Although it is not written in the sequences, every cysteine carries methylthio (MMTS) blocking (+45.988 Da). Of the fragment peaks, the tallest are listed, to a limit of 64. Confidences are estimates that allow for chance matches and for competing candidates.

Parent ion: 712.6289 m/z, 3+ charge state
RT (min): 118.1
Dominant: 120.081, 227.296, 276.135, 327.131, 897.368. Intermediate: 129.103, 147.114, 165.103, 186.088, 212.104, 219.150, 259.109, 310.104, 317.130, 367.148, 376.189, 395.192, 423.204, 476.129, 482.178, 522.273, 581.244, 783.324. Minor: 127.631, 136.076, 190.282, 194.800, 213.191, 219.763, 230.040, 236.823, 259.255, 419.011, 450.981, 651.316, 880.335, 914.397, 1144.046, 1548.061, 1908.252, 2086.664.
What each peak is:
147.114: y1
367.148: y3
482.178: y4
581.244: y5
783.324: y7
276.135: b2
423.204: b3
522.273: b4
651.316: b5
897.368: b7
129.103: y1-H2O
259.109: b2-NH3
880.335: b7-NH3
186.088: int. NA
212.104: int. PN
317.130: int. NAM
327.131: int. PND
376.189: int. FVE
476.129: int. CPND
120.081: F immonium
Shortlist:
1. FQFVECPNDINAMVDCAK: near certain, 99%
Calculated monoisotopic mass: 2134.8654 Da
Precursor error: -0.3 ppm
Intensity explained: 63%
Backbone bonds with an ion: 10 of 17

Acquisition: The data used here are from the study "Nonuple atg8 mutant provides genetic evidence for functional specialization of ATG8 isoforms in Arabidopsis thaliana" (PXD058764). Species sampled: Arabidopsis thaliana. Conditions of this sample: strain: Col-0; material: seedlings, 7-day-old; extract: streptavidin pull-down of biotinylated proteins, on-bead trypsin digest. The digestion used trypsin. Peptides were fragmented with HCD and the spectra were recorded on Orbitrap Exploris 480.